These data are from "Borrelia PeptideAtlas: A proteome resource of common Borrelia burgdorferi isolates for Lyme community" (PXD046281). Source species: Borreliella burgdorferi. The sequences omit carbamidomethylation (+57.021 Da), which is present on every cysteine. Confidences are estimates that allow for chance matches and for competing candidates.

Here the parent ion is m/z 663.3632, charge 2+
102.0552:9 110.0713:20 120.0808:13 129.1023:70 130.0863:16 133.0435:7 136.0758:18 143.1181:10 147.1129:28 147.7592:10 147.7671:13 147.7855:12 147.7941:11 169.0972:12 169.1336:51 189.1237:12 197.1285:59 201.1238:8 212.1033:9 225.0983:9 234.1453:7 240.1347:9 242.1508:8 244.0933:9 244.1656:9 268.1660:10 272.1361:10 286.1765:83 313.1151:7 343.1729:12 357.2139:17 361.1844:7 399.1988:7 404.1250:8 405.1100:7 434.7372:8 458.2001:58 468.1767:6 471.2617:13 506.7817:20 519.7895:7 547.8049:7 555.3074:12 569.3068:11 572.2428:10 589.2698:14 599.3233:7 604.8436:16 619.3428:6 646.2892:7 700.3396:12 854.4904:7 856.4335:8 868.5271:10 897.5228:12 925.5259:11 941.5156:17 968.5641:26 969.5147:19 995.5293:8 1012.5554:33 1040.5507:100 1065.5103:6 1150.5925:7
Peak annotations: y2 = 189.1237, y3 = 286.1765, y4 = 357.2139, y9 = 868.5271, b2 = 272.1361, b3 = 343.1729, b4 = 458.2001, b5 = 572.2428, b6 = 700.3396, b8 = 856.4335, b9 = 969.5147, b10 = 1040.5507, b11^2 = 569.3068, y3-H2O = 268.1660, a9 = 941.5156, a10 = 1012.5554, int(GLA) = 242.1508
Suggested sequence: DRAN(deam)NKVGLAPVA
Confidence in the match: confident, 98%
Mods: deamidation on N4
Calculated mass: 1324.7099 Da
Error: +1.5 ppm
Precursor neutral mass: 1324.712 Da
Residues whose order the peaks leave open: D1-R2, V7-G8, V12-A13